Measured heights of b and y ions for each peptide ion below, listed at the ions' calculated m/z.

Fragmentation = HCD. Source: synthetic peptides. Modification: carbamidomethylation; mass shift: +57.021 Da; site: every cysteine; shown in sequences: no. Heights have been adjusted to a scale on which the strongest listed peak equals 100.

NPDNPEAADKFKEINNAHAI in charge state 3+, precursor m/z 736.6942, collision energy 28
(203.139 6) (y_2), (212.103 25) (b_2), (327.130 18) (b_3), (340.198 18) (y_3), (411.235 3) (y_4), (441.173 27) (b_4), (505.275 4) (y_9²⁺), (578.809 6) (y_10²⁺)
(639.321 12) (y_6), (642.857 8) (y_11²⁺), (664.318 4) (b_12²⁺), (728.839 5) (b_13²⁺), (735.889 4) (y_13²⁺), (752.405 11) (y_7), (771.407 12) (y_14²⁺), (835.928 6) (y_15²⁺)
(881.448 18) (y_8), (884.455 100) (y_16²⁺), (934.942 7) (b_17²⁺), (941.476 31) (y_17²⁺), (998.990 21) (y_18²⁺), (1009.543 8) (y_9), (1047.516 6) (y_19²⁺), (1156.611 6) (y_10)

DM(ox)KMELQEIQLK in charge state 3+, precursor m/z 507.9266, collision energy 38
(147.113 67) (y_1), (251.173 4) (y_4²⁺), (260.197 96) (y_2), (263.070 39) (b_2), (326.127 6) (b_5²⁺), (382.669 6) (b_6²⁺), (388.255 54) (y_3), (391.165 24) (b_3)
(501.340 80) (y_4), (522.205 39) (b_4), (630.382 100) (y_5), (651.248 69) (b_5), (758.441 33) (y_6), (764.332 15) (b_6), (871.525 6) (y_7), (1000.567 5) (y_8)

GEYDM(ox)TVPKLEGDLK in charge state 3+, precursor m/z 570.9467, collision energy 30
(147.113 41) (y_1), (187.071 61) (b_2), (260.197 76) (y_2), (432.245 11) (y_4), (450.263 34) (y_8²⁺), (499.798 10) (y_9²⁺), (550.322 10) (y_10²⁺), (561.288 17) (y_5)
(623.839 28) (y_11²⁺), (674.372 16) (y_6), (681.353 62) (y_12²⁺), (762.884 100) (y_13²⁺), (802.467 4) (y_7), (899.520 100) (y_8), (998.588 4) (y_9), (1099.636 10) (y_10)

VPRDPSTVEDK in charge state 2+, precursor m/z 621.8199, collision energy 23
(147.113 34) (y_1), (262.140 79) (y_2), (353.230 4) (b_3), (391.182 18) (y_3), (468.257 100) (b_4), (490.251 4) (y_4), (491.254 4) (b_9²⁺), (548.767 21) (b_10²⁺)
(572.286 14) (y_10²⁺), (591.298 4) (y_5), (753.389 11) (b_7), (775.383 88) (y_7), (852.457 22) (b_8), (981.500 83) (b_9), (1096.527 38) (b_10)

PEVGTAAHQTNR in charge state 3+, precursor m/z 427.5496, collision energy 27
(175.119 4) (y_1), (227.103 45) (b_2), (289.162 2) (y_2), (326.171 9) (b_3), (328.167 24) (y_5²⁺), (363.686 8) (y_6²⁺), (382.190 8) (b_8²⁺), (383.193 2) (b_4)
(390.210 16) (y_3), (399.204 10) (y_7²⁺), (446.220 3) (b_9²⁺), (449.728 12) (y_8²⁺), (478.239 61) (y_9²⁺), (518.268 37) (y_4), (527.773 100) (y_10²⁺), (555.277 3) (b_6)
(592.294 51) (y_11²⁺), (626.314 5) (b_7), (655.327 23) (y_5), (726.364 14) (y_6), (763.373 2) (b_8), (797.401 10) (y_7), (898.449 2) (y_8), (955.470 10) (y_9)